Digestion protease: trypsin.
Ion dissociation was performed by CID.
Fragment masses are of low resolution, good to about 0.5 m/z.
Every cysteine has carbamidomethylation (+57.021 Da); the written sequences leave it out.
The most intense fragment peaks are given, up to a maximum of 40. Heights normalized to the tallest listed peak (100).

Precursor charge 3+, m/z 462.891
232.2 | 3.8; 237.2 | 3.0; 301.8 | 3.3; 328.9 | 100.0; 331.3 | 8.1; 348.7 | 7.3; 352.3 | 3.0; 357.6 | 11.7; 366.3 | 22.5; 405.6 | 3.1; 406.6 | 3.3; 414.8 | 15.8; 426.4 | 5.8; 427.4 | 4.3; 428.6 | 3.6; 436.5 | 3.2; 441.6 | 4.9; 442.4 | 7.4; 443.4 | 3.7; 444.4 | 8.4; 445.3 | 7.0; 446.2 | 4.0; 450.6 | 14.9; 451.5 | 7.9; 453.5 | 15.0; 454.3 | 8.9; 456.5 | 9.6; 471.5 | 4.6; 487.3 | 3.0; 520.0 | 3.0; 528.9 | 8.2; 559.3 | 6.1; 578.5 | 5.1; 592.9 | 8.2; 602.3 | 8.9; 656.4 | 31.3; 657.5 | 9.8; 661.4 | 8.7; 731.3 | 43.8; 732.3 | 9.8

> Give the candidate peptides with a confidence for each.
RSENDEPVEVGR [firm, 99%]

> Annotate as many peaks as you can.
328.9 (y6^2); 731.3 (b6); 656.4 (y6); 366.3 (b6^2); 414.8 (b7^2); 657.5 (y6 13C); 732.3 (b6 13C); 602.3 (b5); 528.9 (b9^2); 331.3 (y3); 559.3 (y5); 578.5 (b10^2); 232.2 (y2); 301.8 (b5^2); 487.3 (b4)